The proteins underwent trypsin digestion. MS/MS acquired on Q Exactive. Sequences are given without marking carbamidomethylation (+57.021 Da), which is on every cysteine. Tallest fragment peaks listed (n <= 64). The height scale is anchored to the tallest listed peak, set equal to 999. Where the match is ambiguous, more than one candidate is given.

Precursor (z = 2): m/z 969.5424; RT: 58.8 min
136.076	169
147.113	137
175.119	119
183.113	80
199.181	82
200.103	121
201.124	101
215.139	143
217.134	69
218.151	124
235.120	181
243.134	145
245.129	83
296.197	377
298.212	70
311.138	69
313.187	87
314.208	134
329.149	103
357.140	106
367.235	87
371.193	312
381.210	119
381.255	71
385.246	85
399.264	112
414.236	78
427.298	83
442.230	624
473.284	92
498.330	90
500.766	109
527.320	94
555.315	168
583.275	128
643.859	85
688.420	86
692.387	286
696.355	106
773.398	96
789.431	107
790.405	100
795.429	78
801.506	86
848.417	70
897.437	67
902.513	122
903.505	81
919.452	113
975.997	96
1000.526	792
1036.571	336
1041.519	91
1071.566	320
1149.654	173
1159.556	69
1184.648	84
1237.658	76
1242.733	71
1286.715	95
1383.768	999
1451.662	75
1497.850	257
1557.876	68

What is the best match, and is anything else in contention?
IEQALPHIGALVLSDYAK
Probability: 99%

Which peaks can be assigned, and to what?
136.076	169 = Imm-Y
147.113	137 = y1
175.119	119 = n/a
183.113	80 = n/a
199.181	82 = n/a
200.103	121 = internal QA
201.124	101 = y2-NH3
215.139	143 = a2
217.134	69 = n/a
218.151	124 = y2
235.120	181 = internal PH
243.134	145 = b2
245.129	83 = n/a
296.197	377 = n/a
298.212	70 = n/a
311.138	69 = internal EQA-H2O
313.187	87 = internal QAL
314.208	134 = n/a
329.149	103 = internal EQA
357.140	106 = n/a
367.235	87 = n/a
371.193	312 = b3
381.210	119 = y3
381.255	71 = n/a
385.246	85 = n/a
399.264	112 = n/a
414.236	78 = a4
427.298	83 = n/a
442.230	624 = b4
473.284	92 = n/a
498.330	90 = n/a
500.766	109 = n/a
527.320	94 = a5
555.315	168 = b5
583.275	128 = y5
643.859	85 = y12++
688.420	86 = n/a
692.387	286 = y13++
696.355	106 = y6
773.398	96 = n/a
789.431	107 = b7
790.405	100 = n/a
795.429	78 = y7
801.506	86 = n/a
848.417	70 = n/a
897.437	67 = n/a
902.513	122 = b8
903.505	81 = b8 isotope
919.452	113 = n/a
975.997	96 = n/a
1000.526	792 = n/a
1036.571	336 = y10
1041.519	91 = n/a
1071.566	320 = n/a
1149.654	173 = y11
1159.556	69 = n/a
1184.648	84 = n/a
1237.658	76 = n/a
1242.733	71 = b12
1286.715	95 = y12
1383.768	999 = y13
1451.662	75 = n/a
1497.850	257 = n/a
1557.876	68 = b15

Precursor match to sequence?
The expected m/z is 969.5384, making the error +4.1 ppm.

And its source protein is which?
Bifunctional protein HldE (hldE, Q7N0C3), residues 137 to 154.

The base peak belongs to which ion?
m/z 1383.768 represents y13, namely the last 13 residues (PHIGALVLSDYAK), charge 1+.

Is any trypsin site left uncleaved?
None were missed.